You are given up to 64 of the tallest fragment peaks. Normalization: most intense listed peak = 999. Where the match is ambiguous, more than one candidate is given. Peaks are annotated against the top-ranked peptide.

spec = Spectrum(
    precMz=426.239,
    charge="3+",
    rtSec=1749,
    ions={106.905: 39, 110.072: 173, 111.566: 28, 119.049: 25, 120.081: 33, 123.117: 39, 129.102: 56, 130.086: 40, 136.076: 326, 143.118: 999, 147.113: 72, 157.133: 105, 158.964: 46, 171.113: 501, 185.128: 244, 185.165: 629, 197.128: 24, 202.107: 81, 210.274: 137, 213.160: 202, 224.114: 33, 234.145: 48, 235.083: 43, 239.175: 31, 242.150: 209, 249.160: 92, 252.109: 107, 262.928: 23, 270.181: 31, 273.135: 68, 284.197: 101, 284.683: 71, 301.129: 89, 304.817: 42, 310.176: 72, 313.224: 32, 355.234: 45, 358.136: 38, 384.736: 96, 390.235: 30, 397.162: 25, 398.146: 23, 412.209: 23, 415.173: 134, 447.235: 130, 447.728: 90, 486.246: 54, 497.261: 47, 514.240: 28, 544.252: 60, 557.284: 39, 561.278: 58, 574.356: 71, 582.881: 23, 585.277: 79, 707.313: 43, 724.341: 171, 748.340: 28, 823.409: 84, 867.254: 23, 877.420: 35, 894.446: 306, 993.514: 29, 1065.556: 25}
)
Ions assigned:
147.11,y1 +K
310.18,y2 +Y
447.24,y3 +H
561.28,y4 +N
724.34,y5 +Y
823.41,y6 +V
412.21,y6^2+
894.45,y7 +A
447.73,y7^2+
993.51,y8 +V
497.26,y8^2+
213.16,b2 +VL
284.20,b3 +A
129.10,y1-H2O
130.09,y1-NH3
544.25,y4-NH3
707.31,y5-NH3
877.42,y7-NH3
557.28,b10-NH3^2+
185.17,a2
143.12,internal AV-CO
157.13,internal LA-CO
171.11,internal AV
185.13,internal LA
224.11,internal NH-CO
242.15,internal AVA
252.11,internal NH
270.18,internal VAV
273.14,internal HY-CO
301.13,internal HY
355.23,internal LAVA
415.17,internal YNH
514.24,internal VYNH
110.07,H immonium
136.08,Y immonium
Ranking:
- VLAVAVYNHYK - 0.99
PTMs: none
Monoisotopic mass: 1275.6976 Da
Matched intensity: 80%
Bond coverage: 9 of 10
Protein match: ATP-dependent Clp protease ATP-binding subunit ClpX (clpX, P0A6H3)
Protein positions: 87-97
Taxon: Escherichia coli

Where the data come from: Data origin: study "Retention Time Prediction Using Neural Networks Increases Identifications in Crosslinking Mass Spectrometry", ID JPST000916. Sample organism: Escherichia coli. Recorded for this sample: strain: K-12 BW25113; material: cell lysate (soluble high molecular weight proteome); treatment: crosslinked with disuccinimidyl suberate; extract: SEC fractions pooled, SCX and hSAX fractionation; fraction: SCX 18, hSAX 10. Digest: trypsin. Instrument: Q Exactive.